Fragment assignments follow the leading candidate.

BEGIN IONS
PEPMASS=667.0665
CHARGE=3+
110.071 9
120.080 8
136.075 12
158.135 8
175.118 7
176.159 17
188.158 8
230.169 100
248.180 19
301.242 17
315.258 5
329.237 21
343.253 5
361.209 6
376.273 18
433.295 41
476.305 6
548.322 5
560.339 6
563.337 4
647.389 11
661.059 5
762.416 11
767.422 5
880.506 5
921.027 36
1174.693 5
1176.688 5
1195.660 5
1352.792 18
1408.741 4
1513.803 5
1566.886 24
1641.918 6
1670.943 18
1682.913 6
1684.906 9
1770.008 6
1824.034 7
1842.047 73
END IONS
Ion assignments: y1 (376.27); y2 (433.30); y3 (548.32); y4 (647.39); y5 (762.42); y6^2 (560.34); y11 (1670.94); b1 (329.24); b2 (476.31); b3 (563.34); b5 (767.42); b6 (880.51); b8 (1352.79); b10 (1566.89); a1 (301.24); p-H2O^3 (661.06); F immonium (120.08); intact tag (230.17)
ID: (+229.16)-VFSGFIK(+229.16)DVDGK(+229.16) (99%)
Modified residues: a TMT 6/10/11-plex tag on the N-terminus, a TMT 6/10/11-plex tag on K7 and a TMT 6/10/11-plex tag on K12
Mass error: +0.9 ppm
Matched intensity: 55%
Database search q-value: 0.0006
Protein: Actin-related protein 2/3 complex subunit (NEMVEDRAFT_v1g236117, A7SZA7)
Residues: 171-182
Measured neutral mass: 1998.178 Da
Order not shown by the fragments: G4-F5

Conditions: The sample is from Nematostella vectensis. The sample: material: decellularized mesoglea (extracellular matrix). The proteins had been digested by trypsin. Source instrument: Q Exactive.